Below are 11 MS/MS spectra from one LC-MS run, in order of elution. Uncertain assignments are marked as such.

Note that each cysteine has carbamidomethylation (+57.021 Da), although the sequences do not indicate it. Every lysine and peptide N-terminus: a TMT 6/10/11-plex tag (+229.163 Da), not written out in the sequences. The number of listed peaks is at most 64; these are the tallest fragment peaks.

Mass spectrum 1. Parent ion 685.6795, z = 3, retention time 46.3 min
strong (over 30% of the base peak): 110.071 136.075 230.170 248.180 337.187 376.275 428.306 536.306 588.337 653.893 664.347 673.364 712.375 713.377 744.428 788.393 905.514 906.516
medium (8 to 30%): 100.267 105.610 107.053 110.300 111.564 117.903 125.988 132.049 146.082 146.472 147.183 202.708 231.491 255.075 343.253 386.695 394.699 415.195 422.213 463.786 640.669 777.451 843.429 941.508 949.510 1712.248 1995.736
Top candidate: VVCVGM(+15.99)NYVDHCK
Certainty: 0.99
Monoisotopic mass: 2054.0153 Da
Precursor error: +0.7 ppm
Intensity explained: 56%
Cleavages seen: 7 of 12
Observed mass: 2054.017 Da
Ion assignments: Imm-H at 110.071; Imm-Y at 136.075; intact tag at 230.170; y3^2+ at 337.187; y1 at 376.275; y4^2+ at 394.699; b2 at 428.306; y2 at 536.306; b3 at 588.337; p-64^3+ at 664.347; y3 at 673.364; b5 at 744.428; y4 at 788.393; b7-64 at 941.508

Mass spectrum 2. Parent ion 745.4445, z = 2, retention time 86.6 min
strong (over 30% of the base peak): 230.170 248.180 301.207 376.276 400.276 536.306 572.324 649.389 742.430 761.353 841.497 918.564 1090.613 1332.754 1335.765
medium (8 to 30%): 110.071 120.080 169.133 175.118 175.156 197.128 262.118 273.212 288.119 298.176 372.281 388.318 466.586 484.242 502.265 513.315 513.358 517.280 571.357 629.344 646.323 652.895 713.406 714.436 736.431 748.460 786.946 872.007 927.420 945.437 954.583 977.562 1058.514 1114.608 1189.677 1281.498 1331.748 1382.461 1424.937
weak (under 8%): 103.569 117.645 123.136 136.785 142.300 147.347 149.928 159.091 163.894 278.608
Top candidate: AVGDGIVLCK
Certainty: 0.99
Monoisotopic mass: 1488.8740 Da
Precursor error: +0.3 ppm
Intensity explained: 54%
Cleavages seen: 8 of 9
Observed mass: 1488.874 Da
Ion assignments: intact tag at 230.170; a1 at 273.212; b1 at 301.207; a2 at 372.281; y1 at 376.276; b2 at 400.276; y2 at 536.306; b4 at 572.324; b5 at 629.344; y3 at 649.389; a6 at 714.436; b6 at 742.430; y4 at 748.460; b7 at 841.497; y6 at 918.564; b8 at 954.583; y8 at 1090.613; b9 at 1114.608; y9 at 1189.677

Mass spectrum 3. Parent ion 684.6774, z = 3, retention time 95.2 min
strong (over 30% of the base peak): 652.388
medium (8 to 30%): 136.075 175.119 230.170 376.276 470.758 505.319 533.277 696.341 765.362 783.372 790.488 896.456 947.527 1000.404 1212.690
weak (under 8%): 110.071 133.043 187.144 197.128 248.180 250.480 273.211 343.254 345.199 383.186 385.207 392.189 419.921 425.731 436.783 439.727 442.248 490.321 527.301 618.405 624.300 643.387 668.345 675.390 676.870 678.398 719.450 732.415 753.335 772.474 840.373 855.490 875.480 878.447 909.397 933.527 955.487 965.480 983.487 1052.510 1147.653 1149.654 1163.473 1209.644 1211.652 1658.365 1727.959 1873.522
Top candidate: AYCESCYVATLEK
Certainty: 0.99
Monoisotopic mass: 2051.0109 Da
Precursor error: -0.3 ppm
Intensity explained: 26%
Cleavages seen: 10 of 12
Observed mass: 2051.010 Da
Ion assignments: Imm-C(cam) at 133.043; Imm-Y at 136.075; intact tag at 230.170; a1 at 273.211; y1 at 376.276; y2 at 505.319; y3 at 618.405; b3 at 624.300; y4 at 719.450; b4 at 753.335; y5-18 at 772.474; y5 at 790.488; b5 at 840.373; b6 at 1000.404; b7 at 1163.473

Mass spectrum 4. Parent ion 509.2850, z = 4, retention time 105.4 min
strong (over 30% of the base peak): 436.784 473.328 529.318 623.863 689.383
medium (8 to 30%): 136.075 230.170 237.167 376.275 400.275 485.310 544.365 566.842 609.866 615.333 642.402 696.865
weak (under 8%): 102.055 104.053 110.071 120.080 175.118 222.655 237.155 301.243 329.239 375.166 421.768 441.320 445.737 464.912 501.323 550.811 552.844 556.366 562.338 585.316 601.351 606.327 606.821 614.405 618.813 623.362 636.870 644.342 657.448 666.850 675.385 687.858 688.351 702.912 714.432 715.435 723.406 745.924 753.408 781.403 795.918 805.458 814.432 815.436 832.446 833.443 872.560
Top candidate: VAEIYEEELRELRR
Certainty: 0.99
Monoisotopic mass: 2033.1108 Da
Precursor error: +0.0 ppm
Intensity explained: 26%
Cleavages seen: 9 of 13
Observed mass: 2033.111 Da
Ion assignments: Imm-E at 102.055; Imm-Y at 136.075; y1 at 175.118; y3^2+ at 222.655; intact tag at 230.170; a1 at 301.243; b1 at 329.239; b2 at 400.275; y6^2+ at 421.768; y10^3+ at 464.912; a3 at 501.323; b3 at 529.318; y8^2+ at 550.811; y9-18^2+ at 606.327; y9-17^2+ at 606.821; a4 at 614.405; y9^2+ at 615.333; b4 at 642.402; y10-18^2+ at 687.858; y10-17^2+ at 688.351; y10^2+ at 696.865; y11^2+ at 753.408; b11^2+ at 795.918; b5 at 805.458

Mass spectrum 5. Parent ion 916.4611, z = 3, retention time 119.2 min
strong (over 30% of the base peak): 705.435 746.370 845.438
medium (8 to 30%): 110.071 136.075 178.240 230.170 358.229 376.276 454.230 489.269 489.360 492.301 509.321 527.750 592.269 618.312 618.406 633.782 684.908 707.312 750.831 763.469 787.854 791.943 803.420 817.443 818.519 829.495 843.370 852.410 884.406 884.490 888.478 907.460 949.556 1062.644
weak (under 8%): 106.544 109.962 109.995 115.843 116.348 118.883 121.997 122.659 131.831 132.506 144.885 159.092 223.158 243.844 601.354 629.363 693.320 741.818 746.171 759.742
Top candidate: VYHYDM(+15.99)ETESGQLMLSELK
Certainty: 0.99
Monoisotopic mass: 2746.3600 Da
Precursor error: +0.6 ppm
Intensity explained: 40%
Cleavages seen: 14 of 18
Observed mass: 2746.361 Da
Ion assignments: Imm-H at 110.071; Imm-Y at 136.075; intact tag at 230.170; y1 at 376.276; b5^2+ at 454.230; y2 at 489.360; b2 at 492.301; b6^2+ at 527.750; b7^2+ at 592.269; y3 at 618.406; b3 at 629.363; b8-18^2+ at 633.782; y4 at 705.435; b9^2+ at 707.312; b10-18^2+ at 741.818; b10^2+ at 750.831; y5 at 818.519; b12^2+ at 843.370; b5 at 907.460; y6 at 949.556; y7 at 1062.644

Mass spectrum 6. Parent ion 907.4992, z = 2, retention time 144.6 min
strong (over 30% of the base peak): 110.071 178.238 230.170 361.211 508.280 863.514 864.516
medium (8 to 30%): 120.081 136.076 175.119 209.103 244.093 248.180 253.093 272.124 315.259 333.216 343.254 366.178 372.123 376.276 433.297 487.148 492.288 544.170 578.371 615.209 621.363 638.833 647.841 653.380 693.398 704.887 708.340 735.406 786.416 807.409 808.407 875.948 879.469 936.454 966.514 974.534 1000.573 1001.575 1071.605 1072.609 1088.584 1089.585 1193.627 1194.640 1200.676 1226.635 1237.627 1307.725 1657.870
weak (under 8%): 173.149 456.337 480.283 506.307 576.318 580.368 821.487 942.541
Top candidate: MFIGGLSWDTTK
Certainty: 0.99
Monoisotopic mass: 1812.9850 Da
Precursor error: -0.6 ppm
Intensity explained: 28%
Cleavages seen: 9 of 11
Observed mass: 1812.984 Da
Ion assignments: Imm-F at 120.081; intact tag at 230.170; a1 at 333.216; b1 at 361.211; y1 at 376.276; a2 at 480.283; b2 at 508.280; y3 at 578.371; b3 at 621.363; y4 at 693.398; b5 at 735.406; y5 at 879.469; y6 at 966.514; y9 at 1193.627; y9 isotope at 1194.640

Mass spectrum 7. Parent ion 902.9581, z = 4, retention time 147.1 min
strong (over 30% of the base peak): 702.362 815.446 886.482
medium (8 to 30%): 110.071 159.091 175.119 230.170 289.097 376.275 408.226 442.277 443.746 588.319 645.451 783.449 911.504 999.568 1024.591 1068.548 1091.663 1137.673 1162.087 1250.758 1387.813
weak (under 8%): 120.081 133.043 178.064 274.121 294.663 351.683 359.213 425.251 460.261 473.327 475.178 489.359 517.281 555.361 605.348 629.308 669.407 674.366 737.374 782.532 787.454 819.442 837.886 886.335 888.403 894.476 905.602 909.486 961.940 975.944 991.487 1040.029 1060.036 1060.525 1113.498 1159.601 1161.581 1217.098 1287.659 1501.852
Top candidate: ETGANLAICQWGFDDEANHLLLQNNLPAVR
Certainty: 0.99
Monoisotopic mass: 3607.8045 Da
Precursor error: -0.3 ppm
Intensity explained: 77%
Cleavages seen: 23 of 29
Observed mass: 3607.803 Da
Ion assignments: Imm-H at 110.071; Imm-F at 120.081; Imm-C(cam) at 133.043; Imm-W at 159.091; y1 at 175.119; intact tag at 230.170; IC internal at 274.121; CQ internal at 289.097; b1 at 359.213; y4-17 at 425.251; y4 at 442.277; b2 at 460.261; CQW internal at 475.178; b3 at 517.281; y5 at 555.361; b4 at 588.319; y6 at 669.407; a5 at 674.366; b5 at 702.362; y7 at 783.449; a6 at 787.454; b6 at 815.446; b7 at 886.482; y8-17 at 894.476; y8 at 911.504; b8 at 999.568; y9 at 1024.591; y18^2+ at 1040.029; y19-17^2+ at 1060.036; y19^2+ at 1068.548; y10 at 1137.673; b9 at 1159.601; y20^2+ at 1161.581; y20^2+ isotope at 1162.087; y21-17^2+ at 1217.098; y11 at 1250.758; b10 at 1287.659; y12 at 1387.813; y13 at 1501.852

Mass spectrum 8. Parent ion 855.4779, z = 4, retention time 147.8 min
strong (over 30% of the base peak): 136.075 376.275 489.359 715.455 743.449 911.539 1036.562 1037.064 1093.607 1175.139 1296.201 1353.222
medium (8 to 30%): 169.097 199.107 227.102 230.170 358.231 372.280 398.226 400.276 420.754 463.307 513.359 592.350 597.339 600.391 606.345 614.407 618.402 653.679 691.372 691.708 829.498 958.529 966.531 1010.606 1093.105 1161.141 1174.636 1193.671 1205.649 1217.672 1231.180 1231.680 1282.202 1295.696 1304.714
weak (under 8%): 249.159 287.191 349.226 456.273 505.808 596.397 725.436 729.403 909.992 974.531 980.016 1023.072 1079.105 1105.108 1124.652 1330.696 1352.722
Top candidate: GLLTEPAVNSYLLAERDIYLENPEIK
Certainty: 0.99
Monoisotopic mass: 3417.8801 Da
Precursor error: +0.7 ppm
Intensity explained: 73%
Cleavages seen: 20 of 25
Observed mass: 3417.882 Da
Ion assignments: Imm-Y at 136.075; PA internal at 169.097; EP-28 internal at 199.107; EP internal at 227.102; intact tag at 230.170; b1 at 287.191; y4-18^2+ at 349.226; y4^2+ at 358.231; a2 at 372.280; y1 at 376.275; b2 at 400.276; y2 at 489.359; b3 at 513.359; b4-18 at 596.397; y3-18 at 600.391; b4 at 614.407; y3 at 618.402; y4 at 715.455; b5-18 at 725.436; b5 at 743.449; y5 at 829.498; y13^2+ at 909.992; b7 at 911.539; y14^2+ at 966.531; b8 at 1010.606; y15^2+ at 1023.072; b17^2+ at 1036.562; b17^2+ isotope at 1037.064; b18^2+ at 1093.105; b18^2+ isotope at 1093.607; b9 at 1124.652; b19^2+ at 1174.636; b10-18 at 1193.671; b20^2+ at 1231.180; b20^2+ isotope at 1231.680; b21^2+ at 1295.696; b22^2+ at 1352.722

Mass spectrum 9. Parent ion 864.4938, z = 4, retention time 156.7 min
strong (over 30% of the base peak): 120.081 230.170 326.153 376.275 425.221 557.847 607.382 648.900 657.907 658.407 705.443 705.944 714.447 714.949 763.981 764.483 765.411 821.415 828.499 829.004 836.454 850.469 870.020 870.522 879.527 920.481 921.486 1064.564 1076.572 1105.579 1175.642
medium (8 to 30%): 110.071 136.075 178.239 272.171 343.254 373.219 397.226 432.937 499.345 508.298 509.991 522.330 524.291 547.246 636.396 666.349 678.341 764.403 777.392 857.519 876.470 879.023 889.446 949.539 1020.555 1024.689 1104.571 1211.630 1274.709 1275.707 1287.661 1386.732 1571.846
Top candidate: KEVVEAVTIVETPPMVVVGVVGYVETPR
Certainty: 0.99
Monoisotopic mass: 3453.9563 Da
Precursor error: -2.9 ppm
Intensity explained: 60%
Cleavages seen: 15 of 27
Observed mass: 3453.946 Da
Ion assignments: Imm-Y at 136.075; intact tag at 230.170; y2 at 272.171; PPM internal at 326.153; y3 at 373.219; PPMV internal at 425.221; b5^2+ at 522.330; PPMVV internal at 524.291; b6^2+ at 557.847; b7^2+ at 607.382; b8-18^2+ at 648.900; b8^2+ at 657.907; b8^2+ isotope at 658.407; b9-18^2+ at 705.443; b9-18^2+ isotope at 705.944; b9^2+ at 714.447; b9^2+ isotope at 714.949; b10^2+ at 763.981; b10^2+ isotope at 764.483; y7 at 821.415; b11^2+ at 828.499; b12-18^2+ at 870.020; b12-17^2+ at 870.522; b12^2+ at 879.023; y8 at 920.481; y8 isotope at 921.486; y10 at 1076.572; y11 at 1175.642; y12 at 1274.709; y12 isotope at 1275.707

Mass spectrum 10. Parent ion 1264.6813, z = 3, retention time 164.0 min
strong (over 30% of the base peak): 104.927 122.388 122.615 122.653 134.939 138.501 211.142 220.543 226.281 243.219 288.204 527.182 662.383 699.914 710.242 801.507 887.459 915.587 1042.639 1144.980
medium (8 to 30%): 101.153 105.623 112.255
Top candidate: LTPFIIQENLNLALNSASAIGCHVVNIGAEDLR
Certainty: 0.60
Alternatives: something else (0.40)
Observed mass: 3791.022 Da
Ion assignments: y2 at 288.204; b5 at 801.507; y8 at 887.459; b7 at 1042.639

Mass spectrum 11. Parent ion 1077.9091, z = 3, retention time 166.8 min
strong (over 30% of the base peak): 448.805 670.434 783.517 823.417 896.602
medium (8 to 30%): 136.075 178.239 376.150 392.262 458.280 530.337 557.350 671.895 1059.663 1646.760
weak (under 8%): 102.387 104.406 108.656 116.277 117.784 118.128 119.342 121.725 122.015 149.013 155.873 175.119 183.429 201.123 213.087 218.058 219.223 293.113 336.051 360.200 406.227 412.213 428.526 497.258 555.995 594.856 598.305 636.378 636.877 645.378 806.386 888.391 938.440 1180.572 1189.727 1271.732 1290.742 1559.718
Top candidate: DLVILLYETALLSSGFSLEDPQTHANR
Certainty: 0.99
Monoisotopic mass: 3230.7026 Da
Precursor error: +0.9 ppm
Intensity explained: 67%
Cleavages seen: 13 of 26
Observed mass: 3230.705 Da
Ion assignments: Imm-Y at 136.075; y1 at 175.119; LS internal at 201.123; DP internal at 213.087; YE internal at 293.113; y3 at 360.200; y7^2+ at 412.213; b2 at 458.280; y4 at 497.258; b3 at 557.350; y5 at 598.305; b4 at 670.434; b5 at 783.517; y7-17 at 806.386; y7 at 823.417; b6 at 896.602; y8 at 938.440; b7 at 1059.663; y10 at 1180.572

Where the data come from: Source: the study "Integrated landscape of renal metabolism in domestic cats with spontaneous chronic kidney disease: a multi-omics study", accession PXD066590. The sample material stems from Felis catus. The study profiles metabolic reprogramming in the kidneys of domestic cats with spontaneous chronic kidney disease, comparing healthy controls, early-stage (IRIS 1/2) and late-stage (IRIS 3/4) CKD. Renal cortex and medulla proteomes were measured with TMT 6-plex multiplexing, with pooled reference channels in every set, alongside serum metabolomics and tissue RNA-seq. Experimental condition: material: kidney medulla. Digestion protease: trypsin. For these measurements the instrument was Orbitrap Fusion Lumos.